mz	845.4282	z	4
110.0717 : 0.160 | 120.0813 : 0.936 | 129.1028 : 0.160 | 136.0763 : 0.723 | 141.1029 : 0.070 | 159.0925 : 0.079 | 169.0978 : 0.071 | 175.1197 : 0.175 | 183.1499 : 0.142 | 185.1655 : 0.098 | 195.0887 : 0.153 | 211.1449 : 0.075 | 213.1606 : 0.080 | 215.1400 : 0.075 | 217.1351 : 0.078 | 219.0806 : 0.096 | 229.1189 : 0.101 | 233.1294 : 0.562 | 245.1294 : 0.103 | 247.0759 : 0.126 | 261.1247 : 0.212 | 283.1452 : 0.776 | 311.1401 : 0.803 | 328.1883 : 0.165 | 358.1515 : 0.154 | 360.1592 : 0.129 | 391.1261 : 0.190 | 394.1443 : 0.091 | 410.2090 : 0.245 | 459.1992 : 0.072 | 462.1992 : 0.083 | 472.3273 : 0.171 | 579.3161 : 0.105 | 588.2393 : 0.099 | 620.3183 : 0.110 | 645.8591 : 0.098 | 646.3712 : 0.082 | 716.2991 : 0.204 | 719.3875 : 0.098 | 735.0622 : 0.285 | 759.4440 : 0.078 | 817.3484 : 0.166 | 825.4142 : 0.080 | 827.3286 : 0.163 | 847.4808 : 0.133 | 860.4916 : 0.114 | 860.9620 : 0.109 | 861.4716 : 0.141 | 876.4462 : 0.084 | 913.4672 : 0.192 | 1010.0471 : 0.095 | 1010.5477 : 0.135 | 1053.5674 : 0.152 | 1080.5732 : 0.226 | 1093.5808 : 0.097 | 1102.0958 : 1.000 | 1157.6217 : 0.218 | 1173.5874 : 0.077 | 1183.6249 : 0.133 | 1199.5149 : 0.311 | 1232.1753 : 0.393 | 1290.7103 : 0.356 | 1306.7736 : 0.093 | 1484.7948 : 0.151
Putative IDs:
1. FYVLDMFPYPSGAGLHVGHPLGYTATDILAR | 90%
Theoretical neutral mass: 3377.6907 Da
Mass error: -2.1 ppm
Neutral mass: 3377.684 Da
Stretches of unproven order: F1-Y2, L4-P8, G12-L15, H16-V17, G18-H19, P20-L21, G22-Y23, A25-D27, I28-A30
Fragment assignments: 1102.0958 (y22^2+), 120.0813 (Imm-F), 311.1401 (b2), 283.1452 (a2), 136.0763 (Imm-Y), 233.1294 (int(PY-CO)), 1290.7103 (y12), 735.0622 (y22^3+), 410.2090 (b3), 1080.5732 (y10), 261.1247 (int(PY)), 175.1197 (y1), 472.3273 (y4), 328.1883 (int(VLD)), 110.0717 (Imm-H), 195.0887 (int(GH)), 1053.5674 (y21^2+), 1484.7948 (y14), 183.1499 (int(PL-CO)), 1010.5477 (y20^2+ isotope), 1183.6249 (y23^2+), 360.1592 (int(LDM)), 247.0759 (int(DM)), 860.4916 (y8), 860.9620 (y16^2+), 245.1294 (int(FP)), 229.1189 (int(LD)), 185.1655 (int(VL-CO)), 645.8591 (y12^2+), 1093.5808 (y22-NH3^2+), 219.0806 (int(DM-CO)), 1010.0471 (y20^2+), 394.1443 (int(DMF)), 213.1606 (int(VL)), 217.1351 (int(FP-CO)), 759.4440 (y7), 211.1449 (int(PL))

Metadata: Protein digestion was performed with trypsin. Note that fragmentation was by HCD.